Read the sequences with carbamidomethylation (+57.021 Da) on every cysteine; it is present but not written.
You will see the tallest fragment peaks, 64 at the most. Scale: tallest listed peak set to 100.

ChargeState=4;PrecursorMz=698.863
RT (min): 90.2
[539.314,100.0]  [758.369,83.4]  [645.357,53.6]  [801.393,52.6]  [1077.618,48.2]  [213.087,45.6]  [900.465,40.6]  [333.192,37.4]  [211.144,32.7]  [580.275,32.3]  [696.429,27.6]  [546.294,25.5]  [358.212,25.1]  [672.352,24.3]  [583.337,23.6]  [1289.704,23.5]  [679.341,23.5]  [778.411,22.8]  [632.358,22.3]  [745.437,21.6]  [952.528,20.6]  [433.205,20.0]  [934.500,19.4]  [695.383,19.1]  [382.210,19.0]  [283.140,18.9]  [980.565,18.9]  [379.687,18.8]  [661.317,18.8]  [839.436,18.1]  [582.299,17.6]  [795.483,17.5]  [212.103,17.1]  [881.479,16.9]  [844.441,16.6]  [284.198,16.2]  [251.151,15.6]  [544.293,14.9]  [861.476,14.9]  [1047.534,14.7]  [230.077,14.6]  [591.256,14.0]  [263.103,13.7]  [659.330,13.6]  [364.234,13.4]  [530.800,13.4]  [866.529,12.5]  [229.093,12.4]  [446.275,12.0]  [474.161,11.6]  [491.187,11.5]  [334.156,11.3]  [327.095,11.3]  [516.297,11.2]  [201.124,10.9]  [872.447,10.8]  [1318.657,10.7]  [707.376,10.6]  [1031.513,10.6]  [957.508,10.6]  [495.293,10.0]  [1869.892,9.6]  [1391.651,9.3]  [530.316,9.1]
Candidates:
1. PIFWQEVFDNNIPDPNAVIHIWK [confident]
Mods: none; Formula: C134H190N32O34; Matched intensity: 60%; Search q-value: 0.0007; Order taken from the database: P1-I2, D9-I12, P13-D14, W22-K23
Marked peaks: 211.144 is b2; 212.103 is int PN; 213.087 is int PD; 229.093 is int NN; 230.077 is int DN; 251.151 is int IH; 263.103 is int FD; 283.140 is int PNA; 284.198 is int AVI; 333.192 is y2; 334.156 is int FW; 358.212 is b3; 364.234 is int IHI; 382.210 is int PNAV; 446.275 is y3; 491.187 is int FDNN; 495.293 is int PNAVI; 516.297 is a4; 530.800 is y9-17^2; 539.314 is y9^2; 544.293 is b4; 583.337 is y4; 591.256 is int FWQE; 645.357 is y11^2; 672.352 is b5; 696.429 is y5; 795.483 is y6; 801.393 is b6; 866.529 is y7; 900.465 is b7; 980.565 is y8; 1047.534 is b8; 1077.618 is y9; 1289.704 is y11

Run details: Enzyme: trypsin. For these spectra the fragmentation method was HCD.